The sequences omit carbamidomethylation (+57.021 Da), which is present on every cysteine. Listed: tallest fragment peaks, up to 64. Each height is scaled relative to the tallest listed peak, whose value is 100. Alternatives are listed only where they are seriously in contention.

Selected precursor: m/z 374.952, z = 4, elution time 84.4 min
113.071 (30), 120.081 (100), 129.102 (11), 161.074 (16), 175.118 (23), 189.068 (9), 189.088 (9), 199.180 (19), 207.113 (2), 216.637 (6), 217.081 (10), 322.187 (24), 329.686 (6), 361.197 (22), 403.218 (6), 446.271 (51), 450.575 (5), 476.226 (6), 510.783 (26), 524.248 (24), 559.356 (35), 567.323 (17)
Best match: FSELSKFPETRR - confident, 99%
Modifications: none
Monoisotopic mass: 1495.7783 Da
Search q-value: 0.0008
Protein match: Phenylalanine--tRNA ligase beta subunit (pheT, Q88K22)
Location: 695-706
Protein's organism: Pseudomonas putida
Neutral mass: 1495.779 Da
Matched peaks:
175.118	y1+
216.637	y3++
329.686	y5++
403.218	y6++
510.783	y8++
567.323	y9++
450.575	y11+++
207.113	a2+
189.088	internal SE-CO
217.081	internal SE
120.081	imm. F

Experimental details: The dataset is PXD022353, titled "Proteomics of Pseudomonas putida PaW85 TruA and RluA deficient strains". Sampled organism(s): Pseudomonas putida KT2440. Sample details: strain: PaW85 (KT2440 isogenic); material: whole cells; genotype: rluA deletion; medium: M9 glucose + casamino acids; time: mid-log phase. enzyme=trypsin. MS/MS acquired on LTQ Orbitrap XL.